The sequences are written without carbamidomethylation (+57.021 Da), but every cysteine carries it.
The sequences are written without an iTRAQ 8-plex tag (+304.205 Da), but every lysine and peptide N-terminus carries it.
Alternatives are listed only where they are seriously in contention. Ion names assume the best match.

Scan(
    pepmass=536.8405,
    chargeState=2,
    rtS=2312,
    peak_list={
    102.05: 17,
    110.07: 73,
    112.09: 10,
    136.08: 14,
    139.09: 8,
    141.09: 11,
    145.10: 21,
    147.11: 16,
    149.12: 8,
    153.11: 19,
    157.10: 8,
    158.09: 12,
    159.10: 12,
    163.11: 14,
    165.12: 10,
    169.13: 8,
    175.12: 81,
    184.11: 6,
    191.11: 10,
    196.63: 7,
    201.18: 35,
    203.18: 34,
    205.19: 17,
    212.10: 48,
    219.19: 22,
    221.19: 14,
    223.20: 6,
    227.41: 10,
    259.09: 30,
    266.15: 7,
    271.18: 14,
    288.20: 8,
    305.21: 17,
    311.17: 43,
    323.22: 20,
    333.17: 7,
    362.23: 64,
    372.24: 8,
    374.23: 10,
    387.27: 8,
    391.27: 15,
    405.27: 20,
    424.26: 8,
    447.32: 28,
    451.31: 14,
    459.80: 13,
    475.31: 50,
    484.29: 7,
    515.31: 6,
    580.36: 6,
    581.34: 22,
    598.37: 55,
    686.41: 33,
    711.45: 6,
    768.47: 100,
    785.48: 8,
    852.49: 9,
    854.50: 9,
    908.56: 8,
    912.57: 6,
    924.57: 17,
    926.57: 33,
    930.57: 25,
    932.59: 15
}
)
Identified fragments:
| m/z | ion |
|---|---|
| 175.12 | y1 |
| 288.20 | y2 |
| 387.27 | y3 |
| 598.37 | y5 |
| 711.45 | y6 |
| 362.23 | b1 |
| 475.31 | b2 |
| 686.41 | b4 |
| 785.48 | b5 |
| 158.09 | y1-NH3 |
| 271.18 | y2-NH3 |
| 484.29 | y4-NH3 |
| 581.34 | y5-NH3 |
| 447.32 | a2 |
| 311.17 | internal-PNV |
| 424.26 | internal-IPNV |
| 112.09 | immonium R-NH3 |
Proposed sequence: GIPNVLR (95%)
Monoisotopic mass: 1071.6707 Da
Share of listed intensity explained: 35%
Neutral mass: 1071.666 Da

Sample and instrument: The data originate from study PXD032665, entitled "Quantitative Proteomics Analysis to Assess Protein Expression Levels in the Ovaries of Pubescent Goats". The sample material stems from Capra hircus. Conditions of this sample: strain: Anhui white goat; material: ovary; itraq mix: prepubertal and pubertal ovaries. The proteins were cleaved with trypsin. The data come from Q Exactive HF.